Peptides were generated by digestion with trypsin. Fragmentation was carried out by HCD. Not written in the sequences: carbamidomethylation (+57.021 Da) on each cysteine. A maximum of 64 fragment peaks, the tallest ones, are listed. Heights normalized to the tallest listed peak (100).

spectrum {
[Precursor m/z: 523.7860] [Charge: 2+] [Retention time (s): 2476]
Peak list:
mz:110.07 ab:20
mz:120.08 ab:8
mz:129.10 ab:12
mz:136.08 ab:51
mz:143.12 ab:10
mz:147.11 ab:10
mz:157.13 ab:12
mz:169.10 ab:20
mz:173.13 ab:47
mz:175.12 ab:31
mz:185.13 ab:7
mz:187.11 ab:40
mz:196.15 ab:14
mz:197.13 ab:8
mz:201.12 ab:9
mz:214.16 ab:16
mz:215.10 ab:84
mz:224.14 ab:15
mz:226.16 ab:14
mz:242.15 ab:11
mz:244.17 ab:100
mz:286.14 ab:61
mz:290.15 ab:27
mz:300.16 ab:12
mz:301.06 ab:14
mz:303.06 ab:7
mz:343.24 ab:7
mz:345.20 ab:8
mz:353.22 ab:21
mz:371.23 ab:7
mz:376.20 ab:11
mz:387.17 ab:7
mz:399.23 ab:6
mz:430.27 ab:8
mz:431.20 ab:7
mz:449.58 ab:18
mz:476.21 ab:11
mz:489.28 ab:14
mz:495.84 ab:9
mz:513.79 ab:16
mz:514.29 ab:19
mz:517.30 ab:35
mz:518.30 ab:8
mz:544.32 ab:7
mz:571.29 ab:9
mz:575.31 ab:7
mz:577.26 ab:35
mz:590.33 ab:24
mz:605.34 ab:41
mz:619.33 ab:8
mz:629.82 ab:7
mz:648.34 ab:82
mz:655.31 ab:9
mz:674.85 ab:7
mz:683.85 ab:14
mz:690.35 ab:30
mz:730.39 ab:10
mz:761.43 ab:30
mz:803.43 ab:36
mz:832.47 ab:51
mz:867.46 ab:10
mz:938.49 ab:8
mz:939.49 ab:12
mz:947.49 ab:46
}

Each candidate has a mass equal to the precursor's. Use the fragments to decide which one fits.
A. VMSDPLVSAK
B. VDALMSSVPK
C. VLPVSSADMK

B; VDALMSSVPK. Count the b and y ions that match: 2 for A, 12 for B and 2 for C.

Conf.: 99%
Interpreted peaks: 244.17 = y2 | 215.10 = b2 | 648.34 = y6 | 286.14 = b3 | 832.47 = y8 | 947.49 = y9 | 187.11 = a2 | 517.30 = y5 | 761.43 = y7 | 226.16 = y2-H2O | 157.13 = AL-CO internal | 300.16 = DAL internal | 129.10 = y1-H2O | 147.11 = y1 | 430.27 = y4 | 197.13 = VP internal | 431.20 = DALM internal | 343.24 = y3 | 371.23 = a4 | 185.13 = AL internal | 399.23 = b4